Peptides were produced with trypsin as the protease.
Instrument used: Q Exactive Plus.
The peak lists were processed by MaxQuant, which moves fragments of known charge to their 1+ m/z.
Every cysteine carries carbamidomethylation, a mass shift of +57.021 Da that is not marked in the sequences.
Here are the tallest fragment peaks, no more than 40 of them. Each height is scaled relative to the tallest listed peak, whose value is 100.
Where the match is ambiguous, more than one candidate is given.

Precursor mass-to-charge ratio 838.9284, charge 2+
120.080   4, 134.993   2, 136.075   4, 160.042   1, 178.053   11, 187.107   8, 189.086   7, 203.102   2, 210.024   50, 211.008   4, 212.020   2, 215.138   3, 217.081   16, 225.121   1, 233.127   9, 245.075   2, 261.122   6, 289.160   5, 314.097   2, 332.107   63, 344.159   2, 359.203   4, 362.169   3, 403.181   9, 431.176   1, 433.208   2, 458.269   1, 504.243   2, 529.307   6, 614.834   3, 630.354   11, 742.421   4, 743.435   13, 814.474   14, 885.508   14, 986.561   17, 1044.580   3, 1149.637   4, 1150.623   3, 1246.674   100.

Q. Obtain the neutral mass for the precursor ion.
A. Take the m/z, subtract 1.00728, multiply what remains by 2, and you get 1675.842 Da.

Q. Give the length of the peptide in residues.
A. 16 residues.

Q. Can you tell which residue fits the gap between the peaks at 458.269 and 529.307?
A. A difference of 71.038 is observed; it matches alanine (A), residue mass 71.037.

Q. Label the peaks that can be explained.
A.
203.102  y2 +PS
359.203  y3 +R
458.269  y4 +V
529.307  y5 +A
630.354  y6 +T
743.435  y7 +L
814.474  y8 +A
885.508  y9 +A
986.561  y10 +T
1246.674  y12 +PY
217.081  b2 +SE
332.107  b3 +D
431.176  b4 +V
614.834  y12-H2O²⁺
314.097  b3-H2O
189.086  a2
403.181  a4
215.138  internal LT
233.127  internal PY-CO
245.075  internal ED
261.122  internal PY
344.159  internal PYT-H2O
362.169  internal PYT
433.208  internal PYTA
504.243  internal PYTAA
136.075  immonium Y

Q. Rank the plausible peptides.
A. SEDVPYTAALTAVRPS (secure, 99%)

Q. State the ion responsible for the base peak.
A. That's y12 at m/z 1246.674, in other words the last 12 residues (PYTAALTAVRPS), charge 1+.

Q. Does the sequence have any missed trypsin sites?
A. No missed sites.

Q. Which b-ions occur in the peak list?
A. b2, b3 and b4.